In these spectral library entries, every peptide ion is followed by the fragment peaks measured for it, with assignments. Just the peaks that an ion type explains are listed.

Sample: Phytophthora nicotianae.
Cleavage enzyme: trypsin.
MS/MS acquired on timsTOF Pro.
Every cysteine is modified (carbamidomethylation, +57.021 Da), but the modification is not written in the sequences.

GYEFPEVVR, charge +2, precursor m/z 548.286
BEGIN PEAKS
277.118/2 EF internal
350.134/5 b3
373.712/3 y6 2+
502.292/2 y4
582.326/3 y5-NH3
599.357/100 y5
746.421/64 y6
857.448/9 y7-H2O
875.464/64 y7
END PEAKS
Match confidence: 0.90

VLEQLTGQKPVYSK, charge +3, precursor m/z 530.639
BEGIN PEAKS
343.198/2 QLT internal
353.183/1 LEQ-H2O internal
371.196/5 LEQ internal
397.209/4 y3
472.240/3 EQLT internal
593.332/19 y5
615.853/2 y11-H2O 2+
721.423/8 y6
888.495/3 y8-H2O
906.506/18 y8
1007.559/30 y9
1120.639/18 y10
1377.740/100 y12
1473.806/7 y13-NH3
1490.826/59 y13
END PEAKS
Match confidence: 0.99